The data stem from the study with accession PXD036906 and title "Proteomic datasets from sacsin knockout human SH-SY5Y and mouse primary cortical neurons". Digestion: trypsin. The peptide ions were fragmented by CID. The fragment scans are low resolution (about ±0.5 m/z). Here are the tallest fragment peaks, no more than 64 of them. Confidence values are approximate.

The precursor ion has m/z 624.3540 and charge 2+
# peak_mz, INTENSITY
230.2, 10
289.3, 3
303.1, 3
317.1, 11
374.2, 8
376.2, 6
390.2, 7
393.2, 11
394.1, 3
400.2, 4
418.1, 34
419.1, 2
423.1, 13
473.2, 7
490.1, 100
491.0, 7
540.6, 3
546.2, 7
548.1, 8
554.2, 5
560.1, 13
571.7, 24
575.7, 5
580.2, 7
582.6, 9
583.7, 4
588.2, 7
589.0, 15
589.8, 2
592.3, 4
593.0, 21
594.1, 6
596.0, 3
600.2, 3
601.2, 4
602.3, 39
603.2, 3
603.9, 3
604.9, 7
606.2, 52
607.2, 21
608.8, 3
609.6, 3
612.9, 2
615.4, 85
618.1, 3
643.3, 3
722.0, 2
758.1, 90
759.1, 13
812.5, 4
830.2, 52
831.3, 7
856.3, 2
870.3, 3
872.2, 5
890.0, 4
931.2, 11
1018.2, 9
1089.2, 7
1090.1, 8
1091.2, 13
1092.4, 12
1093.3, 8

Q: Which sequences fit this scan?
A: [TMT6plex]-STPQDNK[TMT6plex]
Posterior probability: 95%
Not ruled out: none found

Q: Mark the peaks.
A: 490.1 [y2] | 758.1 [b5] | 615.4 [p-H2O²⁺] | 830.2 [y5] | 418.1 [b2] | 759.1 [b5+i] | 317.1 [b1] | 931.2 [y6] | 491.0 [y2+i] | 473.2 [y2-NH3] | 588.2 [y3-NH3] | 831.3 [y5+i] | 390.2 [a2] | 376.2 [y1] | 872.2 [b6] | 400.2 [b2-H2O] | 643.3 [b4] | 419.1 [b2+i]

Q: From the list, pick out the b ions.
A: b1, b2, b4, b5 and b6.

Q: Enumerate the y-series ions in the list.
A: y1, y2, y5 and y6.